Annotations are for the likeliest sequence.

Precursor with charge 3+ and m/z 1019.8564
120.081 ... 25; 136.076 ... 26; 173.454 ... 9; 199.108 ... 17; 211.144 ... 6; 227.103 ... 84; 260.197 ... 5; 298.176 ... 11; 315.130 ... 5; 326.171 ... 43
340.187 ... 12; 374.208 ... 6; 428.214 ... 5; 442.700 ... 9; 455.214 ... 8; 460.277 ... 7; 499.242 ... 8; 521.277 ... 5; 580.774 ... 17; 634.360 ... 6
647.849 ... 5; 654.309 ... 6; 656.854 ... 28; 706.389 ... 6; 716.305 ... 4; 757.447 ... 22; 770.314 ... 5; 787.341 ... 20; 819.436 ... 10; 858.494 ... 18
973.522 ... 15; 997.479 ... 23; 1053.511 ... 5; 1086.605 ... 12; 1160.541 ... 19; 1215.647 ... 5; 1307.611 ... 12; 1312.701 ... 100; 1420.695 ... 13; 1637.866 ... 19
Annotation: imm. F = 120.08; imm. Y = 136.08; internal TP = 199.11; internal PL = 211.14; internal PE = 227.10; y2 = 260.20; internal PTV = 298.18; b3 = 315.13; internal PEV = 326.17; internal LPE = 340.19; internal PLY = 374.21; b4 = 428.21; internal EVPE = 455.21; y4 = 460.28; internal PLYF = 521.28; internal PLYFL = 634.36; y12-H2O++ = 647.85; y12++ = 656.85; y13++ = 706.39; b6 = 716.31; y7 = 757.45; b7-NH3 = 770.31; b7 = 787.34; y15++ = 819.44; y8 = 858.49; y9 = 973.52; b9 = 997.48; y10 = 1086.61; b10 = 1160.54; y11 = 1215.65; b11 = 1307.61; y12 = 1312.70; b12 = 1420.70; y15 = 1637.87
Proposed peptide: QDALQC(+57.02)APLYFLPEVPELDTPTVAEIK
Estimated probability: 0.99
Formula: C139H217N31O44S; Calculated monoisotopic mass: 3056.5416 Da; Mass error: +1.9 ppm; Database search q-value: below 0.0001; Neutral mass: 3056.547 Da

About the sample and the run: Species listed for the study: Sulfurospirillum multivorans and Sulfurospirillum cavolei NBRC 109482. Recorded for this sample: material: cells; extract: crude extract, short SDS gel cleanup. The sample was digested using trypsin. Note that the data were acquired on Orbitrap Fusion with HCD fragmentation.